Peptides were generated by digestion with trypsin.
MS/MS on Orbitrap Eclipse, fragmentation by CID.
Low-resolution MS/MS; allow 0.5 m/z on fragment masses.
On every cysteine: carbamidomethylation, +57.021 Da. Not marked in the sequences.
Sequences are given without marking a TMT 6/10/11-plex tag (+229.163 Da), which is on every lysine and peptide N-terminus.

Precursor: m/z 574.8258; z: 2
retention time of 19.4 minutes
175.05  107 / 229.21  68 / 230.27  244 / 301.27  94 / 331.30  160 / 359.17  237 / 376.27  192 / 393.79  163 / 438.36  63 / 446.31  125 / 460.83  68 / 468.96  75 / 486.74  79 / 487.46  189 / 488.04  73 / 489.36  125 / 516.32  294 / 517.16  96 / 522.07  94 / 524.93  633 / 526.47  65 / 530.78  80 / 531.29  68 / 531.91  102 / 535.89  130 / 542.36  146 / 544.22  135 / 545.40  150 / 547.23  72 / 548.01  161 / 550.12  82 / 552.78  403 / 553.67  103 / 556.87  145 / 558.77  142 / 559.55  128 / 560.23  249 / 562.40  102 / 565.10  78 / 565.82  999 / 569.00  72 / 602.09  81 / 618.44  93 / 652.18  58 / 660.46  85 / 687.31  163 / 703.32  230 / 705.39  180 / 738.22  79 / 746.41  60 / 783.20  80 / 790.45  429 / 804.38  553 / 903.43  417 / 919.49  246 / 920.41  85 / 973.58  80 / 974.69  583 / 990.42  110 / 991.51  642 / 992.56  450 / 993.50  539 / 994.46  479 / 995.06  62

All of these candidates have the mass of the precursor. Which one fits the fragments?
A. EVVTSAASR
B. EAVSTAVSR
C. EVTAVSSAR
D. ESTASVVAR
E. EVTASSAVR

Choice D, ESTASVVAR. In terms of matched b and y ions, the counts are 5 for A, 4 for B, 6 for C, 14 for D and 6 for E.

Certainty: very high, 99%
Peak identities: 175.05 (y1) | 531.29 (y5) | 703.32 (y7) | 790.45 (y8) | 359.17 (b1) | 446.31 (b2) | 547.23 (b3) | 618.44 (b4) | 705.39 (b5) | 804.38 (b6) | 903.43 (b7) | 229.21 (y2-NH3) | 687.31 (b5-H2O) | 331.30 (a1) | 565.82 (prec-H2O++)